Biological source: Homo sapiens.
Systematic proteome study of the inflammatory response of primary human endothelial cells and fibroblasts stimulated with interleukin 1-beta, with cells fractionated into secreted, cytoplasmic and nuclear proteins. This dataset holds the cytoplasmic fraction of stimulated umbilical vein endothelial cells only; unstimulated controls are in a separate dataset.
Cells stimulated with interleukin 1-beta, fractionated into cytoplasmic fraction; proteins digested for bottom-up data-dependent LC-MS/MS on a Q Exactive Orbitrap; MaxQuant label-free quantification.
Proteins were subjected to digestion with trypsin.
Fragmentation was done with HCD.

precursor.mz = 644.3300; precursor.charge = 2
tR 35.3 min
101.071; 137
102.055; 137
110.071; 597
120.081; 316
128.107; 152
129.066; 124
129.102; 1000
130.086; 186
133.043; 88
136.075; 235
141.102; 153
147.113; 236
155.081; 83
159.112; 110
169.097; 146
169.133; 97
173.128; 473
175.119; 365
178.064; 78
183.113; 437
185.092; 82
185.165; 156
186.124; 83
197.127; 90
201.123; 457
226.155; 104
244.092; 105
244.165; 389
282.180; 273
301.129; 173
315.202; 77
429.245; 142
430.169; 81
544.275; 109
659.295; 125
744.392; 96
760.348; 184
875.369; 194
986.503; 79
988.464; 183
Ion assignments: y1-H2O 129.10, y1-NH3 130.09, int AP-CO 141.10, y1 147.11, int AP 169.10, a2 173.13, b2-H2O 183.11, b2 201.12, y2-H2O 226.16, y2 244.17, b3-H2O 282.18, y3 315.20, y4 429.25, y5 544.28, y6 659.30, b7 744.39, y7 760.35, y8 875.37, y9 988.46
Possible identities:
1. VTVLDTN[Deamidated]DNAPK - 0.90
Mods: deamidation on N7
Calculated mass: 1286.6354 Da
Precursor mass error: +7.8 ppm
Matched intensity: 60%
Bonds covered: 10 of 11
Stretches of unproven order: V1-T2